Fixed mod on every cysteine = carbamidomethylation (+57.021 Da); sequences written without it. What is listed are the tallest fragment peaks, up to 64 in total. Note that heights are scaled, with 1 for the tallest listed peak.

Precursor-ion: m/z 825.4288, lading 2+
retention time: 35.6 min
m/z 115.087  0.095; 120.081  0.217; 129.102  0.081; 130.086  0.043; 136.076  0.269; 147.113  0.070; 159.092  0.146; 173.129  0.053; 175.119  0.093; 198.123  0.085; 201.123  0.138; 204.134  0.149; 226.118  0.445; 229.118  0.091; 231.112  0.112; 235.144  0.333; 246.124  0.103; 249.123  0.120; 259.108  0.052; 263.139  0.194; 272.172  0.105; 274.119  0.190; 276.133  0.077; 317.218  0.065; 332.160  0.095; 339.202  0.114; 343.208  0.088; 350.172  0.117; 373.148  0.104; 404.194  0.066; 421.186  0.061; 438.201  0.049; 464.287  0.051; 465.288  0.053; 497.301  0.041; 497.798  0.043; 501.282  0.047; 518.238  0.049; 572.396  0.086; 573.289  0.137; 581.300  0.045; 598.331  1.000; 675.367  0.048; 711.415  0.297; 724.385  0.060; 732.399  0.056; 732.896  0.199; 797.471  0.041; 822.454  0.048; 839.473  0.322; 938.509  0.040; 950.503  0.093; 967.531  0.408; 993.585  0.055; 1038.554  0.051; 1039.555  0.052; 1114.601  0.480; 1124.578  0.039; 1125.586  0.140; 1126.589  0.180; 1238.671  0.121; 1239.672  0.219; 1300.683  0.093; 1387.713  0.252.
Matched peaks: y1 +R 175.119; y2 +P 272.172; y3 +A 343.208; y5 +GT 501.282; y6 +P 598.331; y7 +L 711.415; y8 +Q 839.473; y9 +Q 967.531; y10 +F 1114.601; y11 +W 1300.683; y12 +S 1387.713; b2 +YV 263.139; b3 +S 350.172; y6-NH3 581.300; y8-NH3 822.454; y9-NH3 950.503; b3-H2O 332.160; b4-H2O 518.238; a2 235.144; int SW-CO 246.124; int SW 274.119; int FQ 276.133; int QLP 339.202; int FQQ 404.194; int SWF 421.186; immonium F 120.081; immonium Y 136.076; immonium W 159.092
Best match: YVSWFQQLPGTAPR (confident, 99%)
Chemical formula: C78H112N20O20; Error: +4.2 ppm; Intensity explained: 61%; Cleavages seen: 11 of 13; Cleavage: one end was not made by the enzyme; Residues the ladder does not order: Y1-V2, G10-T11

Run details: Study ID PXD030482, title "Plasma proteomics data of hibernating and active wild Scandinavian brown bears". Derived from Ursus arctos arctos. Sample details: material: blood plasma (EDTA); extract: 50K MWCO filter permeate. The digesting enzyme was trypsin. MS/MS on Q Exactive HF, fragmentation by HCD.